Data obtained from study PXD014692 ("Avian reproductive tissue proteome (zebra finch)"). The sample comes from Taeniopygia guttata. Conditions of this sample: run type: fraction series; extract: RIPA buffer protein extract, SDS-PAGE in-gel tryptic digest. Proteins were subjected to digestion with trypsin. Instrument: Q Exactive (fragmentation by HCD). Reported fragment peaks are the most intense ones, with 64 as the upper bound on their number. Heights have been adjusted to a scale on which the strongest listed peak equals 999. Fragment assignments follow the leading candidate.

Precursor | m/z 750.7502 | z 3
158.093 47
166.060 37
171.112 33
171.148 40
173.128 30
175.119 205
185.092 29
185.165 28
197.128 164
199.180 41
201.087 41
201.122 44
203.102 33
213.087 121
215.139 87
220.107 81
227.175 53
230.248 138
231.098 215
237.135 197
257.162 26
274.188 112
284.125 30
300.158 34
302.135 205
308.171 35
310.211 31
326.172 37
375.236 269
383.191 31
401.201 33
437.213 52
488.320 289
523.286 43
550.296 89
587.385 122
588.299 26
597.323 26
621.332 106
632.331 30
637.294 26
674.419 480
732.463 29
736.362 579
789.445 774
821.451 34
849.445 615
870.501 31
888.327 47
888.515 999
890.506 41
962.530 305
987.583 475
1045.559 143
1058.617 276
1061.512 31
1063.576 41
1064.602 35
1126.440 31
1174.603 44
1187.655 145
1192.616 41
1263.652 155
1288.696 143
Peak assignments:
  175.119 y1
  274.188 y2
  375.236 y3
  488.320 y4
  587.385 y5
  674.419 y6
  789.445 y7
  888.515 y8
  987.583 y9
  1058.617 y10
  1187.655 y11
  1288.696 y12
  237.135 b2
  308.171 b3
  437.213 b4
  550.296 b5
  621.332 b6
  736.362 b7
  849.445 b8
  962.530 b9
  1063.576 b10
  1192.616 b11
  1263.652 b12
  632.331 b12++
  158.093 y1-NH3
  257.162 y2-NH3
  870.501 y8-H2O
  1045.559 b10-H2O
  523.286 b10-H2O++
  1174.603 b11-H2O
  821.451 a8
  171.112 internal AV
  173.128 internal TV-CO
  197.128 internal LT-H2O
  199.180 internal IL-CO
  201.087 internal AE
  201.122 internal TV
  203.102 internal TE-CO
  213.087 internal TE-H2O
  215.139 internal LT
  227.175 internal IL
  231.098 internal TE
  284.125 internal TEA-H2O
  300.158 internal LAD
  302.135 internal TEA
  401.201 internal TEAV
Sequence: VHAELADILTEAVVDSVLTVR (prob. 99%)
Modifications: none; Elemental formula: C99H168N26O33; Monoisotopic mass: 2249.2267 Da; Precursor mass error: +0.9 ppm; Intensity explained: 92%; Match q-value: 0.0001; Protein's organism: Taeniopygia guttata; Neutral mass: 2249.229 Da; Order not fixed by the main ion series: V1-H2